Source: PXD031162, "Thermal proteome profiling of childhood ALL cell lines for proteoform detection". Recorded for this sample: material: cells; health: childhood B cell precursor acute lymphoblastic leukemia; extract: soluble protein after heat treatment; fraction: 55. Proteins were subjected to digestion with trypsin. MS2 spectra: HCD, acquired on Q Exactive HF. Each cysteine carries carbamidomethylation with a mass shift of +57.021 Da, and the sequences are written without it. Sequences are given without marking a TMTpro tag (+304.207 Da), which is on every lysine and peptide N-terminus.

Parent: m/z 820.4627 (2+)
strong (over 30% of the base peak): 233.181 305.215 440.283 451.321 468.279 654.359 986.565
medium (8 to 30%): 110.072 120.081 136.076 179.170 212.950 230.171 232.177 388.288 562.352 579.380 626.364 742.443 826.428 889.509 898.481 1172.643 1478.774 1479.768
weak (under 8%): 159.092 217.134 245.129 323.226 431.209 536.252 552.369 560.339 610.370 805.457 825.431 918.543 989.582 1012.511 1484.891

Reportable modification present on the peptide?
No, none to report.

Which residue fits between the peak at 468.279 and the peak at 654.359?
The residue mass of tryptophan (W) is 186.079, which matches the gap of 186.080.

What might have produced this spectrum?
YWPFYQK, confident, 99%

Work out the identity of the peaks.
120.081 is imm(F), 136.076 is imm(Y), 159.092 is imm(W), 217.134 is internal PF-CO, 245.129 is internal PF, 305.215 is tag ion, 431.209 is internal WPF, 440.283 is a1, 451.321 is y1, 468.279 is b1, 536.252 is internal PFYQ, 562.352 is y2-NH3, 579.380 is y2, 626.364 is a2, 654.359 is b2, 742.443 is y3, 889.509 is y4, 898.481 is b4, 986.565 is y5, 1172.643 is y6

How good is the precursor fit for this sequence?
Using the theoretical m/z of 820.4600, one obtains an error of +3.2 ppm.

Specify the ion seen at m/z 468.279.
Ion b1 is the peak at m/z 468.279: the first residue (Y), charge 1+.

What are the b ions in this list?
b1, b2 and b4.